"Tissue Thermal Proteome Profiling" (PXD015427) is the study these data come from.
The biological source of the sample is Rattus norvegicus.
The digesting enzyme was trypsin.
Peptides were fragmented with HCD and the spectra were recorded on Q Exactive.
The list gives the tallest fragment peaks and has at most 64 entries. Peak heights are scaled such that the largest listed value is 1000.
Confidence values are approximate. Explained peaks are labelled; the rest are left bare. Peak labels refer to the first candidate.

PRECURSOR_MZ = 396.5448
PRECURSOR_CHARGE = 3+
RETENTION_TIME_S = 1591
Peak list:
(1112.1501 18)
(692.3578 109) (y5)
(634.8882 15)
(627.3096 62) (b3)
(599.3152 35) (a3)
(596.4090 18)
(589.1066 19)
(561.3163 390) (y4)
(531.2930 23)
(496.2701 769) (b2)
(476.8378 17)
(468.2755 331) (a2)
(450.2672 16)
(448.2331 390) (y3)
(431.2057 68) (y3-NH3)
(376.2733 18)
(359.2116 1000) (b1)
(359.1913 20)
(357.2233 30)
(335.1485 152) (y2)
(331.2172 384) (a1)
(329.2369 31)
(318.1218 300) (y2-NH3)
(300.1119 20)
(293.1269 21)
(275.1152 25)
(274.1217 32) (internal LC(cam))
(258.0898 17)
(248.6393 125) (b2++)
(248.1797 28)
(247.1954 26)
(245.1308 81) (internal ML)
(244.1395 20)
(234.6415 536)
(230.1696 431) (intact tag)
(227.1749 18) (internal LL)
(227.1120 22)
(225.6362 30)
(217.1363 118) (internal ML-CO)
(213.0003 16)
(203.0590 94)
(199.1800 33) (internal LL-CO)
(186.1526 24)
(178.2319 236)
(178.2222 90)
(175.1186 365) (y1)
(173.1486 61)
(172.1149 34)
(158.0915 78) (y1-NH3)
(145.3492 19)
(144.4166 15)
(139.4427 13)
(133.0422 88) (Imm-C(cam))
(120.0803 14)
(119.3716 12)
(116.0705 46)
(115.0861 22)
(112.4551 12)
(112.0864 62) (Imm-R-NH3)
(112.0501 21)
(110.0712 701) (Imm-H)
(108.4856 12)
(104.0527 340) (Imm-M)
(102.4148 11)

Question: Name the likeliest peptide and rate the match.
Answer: (tmt)-EHMLLC(cam)R - 0.99

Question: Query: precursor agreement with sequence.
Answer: The calculated m/z is 396.5457, so the error is -2.4 ppm.

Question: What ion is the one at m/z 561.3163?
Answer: Identity of m/z 561.3163: y4 - the last 4 residues (LLCR), charge 1+.

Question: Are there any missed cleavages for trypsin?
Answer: No, none.